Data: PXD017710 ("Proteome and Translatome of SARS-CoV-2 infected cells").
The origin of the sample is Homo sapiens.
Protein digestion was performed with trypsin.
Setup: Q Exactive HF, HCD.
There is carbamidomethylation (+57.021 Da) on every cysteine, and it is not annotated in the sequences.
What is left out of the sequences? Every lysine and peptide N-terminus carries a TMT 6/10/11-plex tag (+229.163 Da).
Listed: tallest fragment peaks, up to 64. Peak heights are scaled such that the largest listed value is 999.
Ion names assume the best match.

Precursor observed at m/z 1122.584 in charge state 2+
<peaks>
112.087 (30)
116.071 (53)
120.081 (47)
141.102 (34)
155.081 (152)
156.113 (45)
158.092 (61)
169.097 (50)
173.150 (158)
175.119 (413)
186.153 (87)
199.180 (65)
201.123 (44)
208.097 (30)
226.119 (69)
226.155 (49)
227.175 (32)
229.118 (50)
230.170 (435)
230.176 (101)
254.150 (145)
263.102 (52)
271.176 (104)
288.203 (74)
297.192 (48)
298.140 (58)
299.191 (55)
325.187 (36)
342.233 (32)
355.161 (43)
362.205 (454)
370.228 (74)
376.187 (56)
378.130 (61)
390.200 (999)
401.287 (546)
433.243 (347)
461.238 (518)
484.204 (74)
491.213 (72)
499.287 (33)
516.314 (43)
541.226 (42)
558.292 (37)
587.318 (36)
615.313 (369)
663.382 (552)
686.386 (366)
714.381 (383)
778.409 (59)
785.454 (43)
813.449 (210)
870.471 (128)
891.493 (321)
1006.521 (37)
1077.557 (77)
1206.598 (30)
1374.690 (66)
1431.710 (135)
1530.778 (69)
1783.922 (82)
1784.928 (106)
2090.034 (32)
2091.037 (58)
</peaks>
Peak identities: R-NH3 immonium 112.087 | F immonium 120.081 | int(AP-CO) 141.102 | int(PG) 155.081 | y1-NH3 158.092 | int(AP) 169.097 | y1 175.119 | int(II-CO) 199.180 | int(DI-CO) 201.123 | int(APG) 226.119 | int(II) 227.175 | int(DI) 229.118 | cleaved tag 230.170 | int(PGV) 254.150 | int(DF) 263.102 | y2-NH3 271.176 | y2 288.203 | int(PAE) 298.140 | int(APGV) 325.187 | int(GPAE) 355.161 | a1 362.205 | int(IDF) 376.187 | int(DFD) 378.130 | b1 390.200 | y3 401.287 | a2 433.243 | b2 461.238 | int(PAEAD) 484.204 | int(DIDF) 491.213 | y4-NH3 499.287 | y4 516.314 | b3 558.292 | a4 587.318 | b4 615.313 | y5 663.382 | a5 686.386 | b5 714.381 | y6 778.409 | a6 785.454 | b6 813.449 | b7 870.471 | y7 891.493 | y8 1006.521 | y9 1077.557 | y10 1206.598 | y12 1374.690 | y13 1431.710 | y14 1530.778 | y17 1783.922 | y17 13C 1784.928
Suggested sequence: CAPGVVGPAEADIDFDIIR
ID confidence: secure, 99%
Runners-up: nothing close
Mods: only the fixed ones | Formula: C96[13C]4H159N24[15N]O31S | Explained intensity: 91% | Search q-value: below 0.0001 | Protein's organism: Homo sapiens | Neutral mass: 2243.153 Da